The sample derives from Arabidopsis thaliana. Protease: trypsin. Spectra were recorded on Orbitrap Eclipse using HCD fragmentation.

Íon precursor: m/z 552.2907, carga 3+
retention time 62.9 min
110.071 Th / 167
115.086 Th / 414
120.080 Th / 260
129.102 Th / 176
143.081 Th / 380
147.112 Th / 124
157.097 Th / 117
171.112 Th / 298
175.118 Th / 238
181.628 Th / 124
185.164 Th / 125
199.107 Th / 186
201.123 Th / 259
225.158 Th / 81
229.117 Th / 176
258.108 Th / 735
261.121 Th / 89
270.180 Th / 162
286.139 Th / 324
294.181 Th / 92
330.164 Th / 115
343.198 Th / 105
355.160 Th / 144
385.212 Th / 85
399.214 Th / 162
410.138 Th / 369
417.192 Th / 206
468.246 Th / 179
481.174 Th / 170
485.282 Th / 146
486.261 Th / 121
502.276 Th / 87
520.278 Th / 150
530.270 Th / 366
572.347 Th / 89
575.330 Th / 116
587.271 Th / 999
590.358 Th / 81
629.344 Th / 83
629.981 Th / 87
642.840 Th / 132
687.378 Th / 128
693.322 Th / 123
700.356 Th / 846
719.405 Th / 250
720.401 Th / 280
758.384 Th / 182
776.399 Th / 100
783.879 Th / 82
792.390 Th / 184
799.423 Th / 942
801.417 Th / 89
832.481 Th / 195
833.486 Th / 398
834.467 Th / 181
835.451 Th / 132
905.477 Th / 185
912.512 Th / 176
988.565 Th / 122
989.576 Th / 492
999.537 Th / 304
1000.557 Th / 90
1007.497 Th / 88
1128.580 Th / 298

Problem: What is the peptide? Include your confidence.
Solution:
1) AADLGVESIVIGMSHR	confident, 99%

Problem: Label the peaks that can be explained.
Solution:
Imm-H: 110.071
a2: 115.086
int. GV-CO: 129.102
b2: 143.081
int. GV: 157.097
int. LG: 171.112
y1: 175.118
int. SI: 201.123
int. DL: 229.117
b3: 258.108
int. LGV: 270.180
int. DLG: 286.139
int. ESI: 330.164
y3: 399.214
y5: 587.271
y12^2: 642.840
y6: 700.356
y7: 799.423
y8: 912.512
y9: 999.537
y10: 1128.580

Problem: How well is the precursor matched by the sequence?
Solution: -0.3 ppm, based on a calculated m/z of 552.2909.